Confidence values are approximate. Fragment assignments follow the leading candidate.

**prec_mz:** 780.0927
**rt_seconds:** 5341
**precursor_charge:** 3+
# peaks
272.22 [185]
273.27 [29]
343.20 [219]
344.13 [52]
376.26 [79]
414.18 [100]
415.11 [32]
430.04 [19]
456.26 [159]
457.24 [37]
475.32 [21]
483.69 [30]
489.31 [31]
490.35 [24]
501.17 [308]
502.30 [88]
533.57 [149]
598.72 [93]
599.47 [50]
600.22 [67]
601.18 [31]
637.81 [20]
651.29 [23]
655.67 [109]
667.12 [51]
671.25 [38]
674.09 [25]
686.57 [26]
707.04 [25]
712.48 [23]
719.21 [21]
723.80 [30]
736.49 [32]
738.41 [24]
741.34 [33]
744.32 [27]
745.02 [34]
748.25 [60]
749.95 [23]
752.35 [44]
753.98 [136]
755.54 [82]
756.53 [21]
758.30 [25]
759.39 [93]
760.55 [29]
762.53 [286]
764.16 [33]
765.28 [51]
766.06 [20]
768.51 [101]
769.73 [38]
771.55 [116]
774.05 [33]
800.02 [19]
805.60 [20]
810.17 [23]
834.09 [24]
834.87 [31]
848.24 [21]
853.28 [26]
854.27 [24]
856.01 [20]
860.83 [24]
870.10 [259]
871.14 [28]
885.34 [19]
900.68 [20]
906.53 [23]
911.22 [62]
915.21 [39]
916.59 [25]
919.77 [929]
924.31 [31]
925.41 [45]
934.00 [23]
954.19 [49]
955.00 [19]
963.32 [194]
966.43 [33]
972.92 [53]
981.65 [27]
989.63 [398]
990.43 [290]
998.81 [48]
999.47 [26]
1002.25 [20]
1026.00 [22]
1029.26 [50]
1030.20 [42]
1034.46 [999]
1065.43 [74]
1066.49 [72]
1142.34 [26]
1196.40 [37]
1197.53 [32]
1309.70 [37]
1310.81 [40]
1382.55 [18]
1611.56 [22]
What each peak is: 272.22 [y2], 343.20 [y3 or b1], 414.18 [y4], 415.11 [y4 M+1], 456.26 [b2], 457.24 [b2 M+1], 501.17 [y5], 502.30 [y5 M+1], 533.57 [b8^2+], 598.72 [b9^2+], 600.22 [y6], 601.18 [y6 M+1], 655.67 [b10^2+], 671.25 [y7], 712.48 [b11^2+], 853.28 [b6], 870.10 [b14^2+], 919.77 [b15^2+], 963.32 [b16^2+], 966.43 [b7], 989.63 [b17-H2O^2+ or y19-H2O^2+], 1034.46 [b18^2+], 1309.70 [b10]
Sequence: (tmt)-LIPGDQIVMINDEAVSAAPR (confidence 99%)
Modified residues: a TMT 6/10/11-plex tag on the N-terminus; Calculated monoisotopic mass: 2337.2565 Da; Precursor error: -0.1 ppm; Intensity explained: 57%; Bonds covered: 12 of 19; Source protein: FERM and PDZ domain-containing protein 4 (Frmpd4, A2AFR3); Residues: 114-133; Protein's organism: Mus musculus; Precursor neutral mass: 2337.256 Da; Stretches of unproven order: L1-I2, P3-Q6, D12-E13, P19-R20

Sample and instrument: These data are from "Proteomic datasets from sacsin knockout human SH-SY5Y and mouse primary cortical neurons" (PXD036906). Taxonomy: Mus musculus. The proteins were cleaved with trypsin. Method used for fragmentation: CID. Fragment m/z values are accurate only to about 0.5.